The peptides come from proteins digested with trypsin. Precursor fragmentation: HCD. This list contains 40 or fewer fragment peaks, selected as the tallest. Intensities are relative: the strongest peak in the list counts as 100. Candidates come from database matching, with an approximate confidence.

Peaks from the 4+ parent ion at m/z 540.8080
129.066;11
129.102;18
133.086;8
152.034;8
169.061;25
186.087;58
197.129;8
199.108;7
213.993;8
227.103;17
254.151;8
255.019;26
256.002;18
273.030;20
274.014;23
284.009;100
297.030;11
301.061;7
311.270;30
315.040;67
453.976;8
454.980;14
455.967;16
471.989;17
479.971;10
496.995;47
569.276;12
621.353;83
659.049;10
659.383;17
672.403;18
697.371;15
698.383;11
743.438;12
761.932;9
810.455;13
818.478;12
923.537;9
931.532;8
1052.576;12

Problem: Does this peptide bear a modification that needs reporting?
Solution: No, none.

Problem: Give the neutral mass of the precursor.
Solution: 2159.203 Da [(m/z − 1.00728) × 4].

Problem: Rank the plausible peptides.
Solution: GQIPEIKQTLEILKYMQK, 99%

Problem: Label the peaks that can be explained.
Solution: y1-H2O = 129.102, b2-NH3 = 169.061, b2 = 186.087, y4 = 569.276, y15 3+ = 621.353, y16 3+ = 659.049, y16 3+ isotope = 659.383, y5 = 697.371, y12 2+ = 761.932, y6 = 810.455, y13 2+ = 818.478, y7 = 923.537, y15 2+ = 931.532, y8 = 1052.576

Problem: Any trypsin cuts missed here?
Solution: 2, C-terminal to K7 and K14.

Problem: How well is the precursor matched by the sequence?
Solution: +0.2 ppm, based on a calculated m/z of 540.8079.